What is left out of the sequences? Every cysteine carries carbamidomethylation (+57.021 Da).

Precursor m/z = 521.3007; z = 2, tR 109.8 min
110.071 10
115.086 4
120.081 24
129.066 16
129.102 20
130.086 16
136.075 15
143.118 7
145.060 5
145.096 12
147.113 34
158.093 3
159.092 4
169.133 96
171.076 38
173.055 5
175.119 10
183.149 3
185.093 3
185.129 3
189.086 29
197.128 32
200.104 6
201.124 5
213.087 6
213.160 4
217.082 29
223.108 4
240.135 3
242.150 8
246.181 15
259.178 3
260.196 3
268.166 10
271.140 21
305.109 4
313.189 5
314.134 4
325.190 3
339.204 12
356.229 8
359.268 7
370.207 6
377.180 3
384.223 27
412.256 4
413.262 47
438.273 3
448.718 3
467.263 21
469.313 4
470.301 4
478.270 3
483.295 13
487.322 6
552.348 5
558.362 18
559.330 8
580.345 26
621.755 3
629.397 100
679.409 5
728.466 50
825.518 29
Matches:
- TDPVAAQLVK (prob. 99%)
Modified residues: none
Formula: C46H80N12O15
Calculated mass: 1040.5866 Da
Share of listed intensity explained: 74%
Backbone bonds with an ion: 8 of 9
Protein match: ABC transporter, periplasmic substrate-binding protein (Rmet_1211, Q1LP29)
Residues: 119-128
Measured neutral mass: 1040.587 Da
Specificity: one end was not made by the enzyme
Residues whose order the peaks leave open: T1-D2
Assignments:
110.071 10 none
115.086 4 none
120.081 24 none
129.066 16 none
129.102 20 y1-H2O
130.086 16 y1-NH3
136.075 15 none
143.118 7 none
145.060 5 none
145.096 12 none
147.113 34 y1
158.093 3 none
159.092 4 none
169.133 96 int(PV-CO)
171.076 38 none
173.055 5 none
175.119 10 none
183.149 3 none
185.093 3 int(DP-CO)
185.129 3 none
189.086 29 a2
197.128 32 int(PV)
200.104 6 int(AQ)
201.124 5 none
213.087 6 int(DP)
213.160 4 int(LV)
217.082 29 b2
223.108 4 none
240.135 3 none
242.150 8 int(QL)
246.181 15 y2
259.178 3 none
260.196 3 none
268.166 10 int(PVA)
271.140 21 int(AAQ)
305.109 4 none
313.189 5 int(AQL)
314.134 4 b3
325.190 3 none
339.204 12 int(PVAA)
356.229 8 none
359.268 7 y3
370.207 6 int(VAAQ)
377.180 3 none
384.223 27 int(AAQL)
412.256 4 int(AQLV)
413.262 47 y8 2+
438.273 3 none
448.718 3 none
467.263 21 int(PVAAQ)
469.313 4 y4-H2O
470.301 4 y4-NH3
478.270 3 none
483.295 13 none
487.322 6 y4
552.348 5 none
558.362 18 y5
559.330 8 none
580.345 26 int(PVAAQL)
621.755 3 none
629.397 100 y6
679.409 5 none
728.466 50 y7
825.518 29 y8

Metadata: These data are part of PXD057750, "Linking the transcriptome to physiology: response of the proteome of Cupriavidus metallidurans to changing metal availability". Taxonomy: Cupriavidus metallidurans CH34. Sample conditions: medium: Tris-buffered mineral salt medium with sodium gluconate. Digestion was done with trypsin. MS/MS on Orbitrap Exploris 480, fragmentation by HCD.